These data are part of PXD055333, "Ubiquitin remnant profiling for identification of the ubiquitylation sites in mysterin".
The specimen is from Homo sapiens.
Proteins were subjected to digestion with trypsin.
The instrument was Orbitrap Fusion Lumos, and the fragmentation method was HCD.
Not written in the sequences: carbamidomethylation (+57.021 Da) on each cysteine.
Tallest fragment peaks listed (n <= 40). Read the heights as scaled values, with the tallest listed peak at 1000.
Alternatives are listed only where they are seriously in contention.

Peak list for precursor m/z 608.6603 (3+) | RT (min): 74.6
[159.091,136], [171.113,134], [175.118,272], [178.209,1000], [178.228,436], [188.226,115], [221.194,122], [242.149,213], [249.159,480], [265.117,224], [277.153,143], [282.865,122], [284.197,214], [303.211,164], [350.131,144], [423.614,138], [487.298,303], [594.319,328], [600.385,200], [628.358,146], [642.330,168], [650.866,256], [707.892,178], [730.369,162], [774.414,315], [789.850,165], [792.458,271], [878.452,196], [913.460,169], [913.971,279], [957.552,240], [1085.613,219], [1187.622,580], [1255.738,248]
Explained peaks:
  175.12 y1
  487.30 y4
  600.39 y5
  957.55 y7
  1085.61 y8
  628.36 y10++
  774.41 y12++
  277.15 b2
  249.16 a2
Candidate sequences:
  LYYEGLQDK(gg)LAQIR (confident, 99%)
Molecular formula: C82H130N22O25
Precursor mass error: +0.7 ppm
Matched intensity: 27%
Cleavages seen: 7 of 13
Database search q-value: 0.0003
Protein: Hepatocyte growth factor-regulated tyrosine kinase substrate (HGS, O14964)
Location: 465-478
Organism: Homo sapiens
Residues the ladder does not order: L1-Y2, Y3-E4, G5-L6, D8-K9, A11-I13